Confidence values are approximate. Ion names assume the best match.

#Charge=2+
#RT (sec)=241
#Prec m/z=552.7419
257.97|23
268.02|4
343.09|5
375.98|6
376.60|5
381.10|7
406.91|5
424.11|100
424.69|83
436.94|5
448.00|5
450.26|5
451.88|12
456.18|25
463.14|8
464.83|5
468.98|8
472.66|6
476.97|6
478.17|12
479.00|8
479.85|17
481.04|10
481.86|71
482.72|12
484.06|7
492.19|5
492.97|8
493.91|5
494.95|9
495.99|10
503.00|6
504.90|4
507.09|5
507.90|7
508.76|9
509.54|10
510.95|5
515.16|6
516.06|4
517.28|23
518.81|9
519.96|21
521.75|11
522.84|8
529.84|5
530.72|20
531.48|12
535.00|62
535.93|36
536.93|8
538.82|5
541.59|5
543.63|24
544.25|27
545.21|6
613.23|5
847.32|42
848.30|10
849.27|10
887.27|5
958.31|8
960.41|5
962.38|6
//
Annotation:
y(3) 381.10
y(5) 613.23
y(7) 847.32
y(7)++ 424.11
y(8) 962.38
y(8)++ 481.86
y(9)++ 517.28
b(3) 257.97
b(5) 492.19
b(8) 887.27
b(9) 958.31
b(9)++ 479.85
parent-H2O++ 543.63
y(7) isotope 848.30
Ranked matches:
- AADPHECYAK | 99%
Calculated monoisotopic mass: 1103.4706 Da
Error: -1.2 ppm
Explained intensity: 37%
Bonds covered: 7 of 9
Cleavage: one end was not made by the enzyme
Residues the ladder does not order: P4-H5, E6-C7

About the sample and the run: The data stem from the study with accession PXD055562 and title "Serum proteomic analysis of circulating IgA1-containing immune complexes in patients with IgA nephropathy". The sample comes from Homo sapiens. Sample conditions: material: blood serum; extract: monomeric IgA1 fraction. Proteins were subjected to digestion with trypsin. The experiment used LTQ Orbitrap Velos as its mass spectrometer. Fragment masses are of low resolution, good to about 0.5 m/z.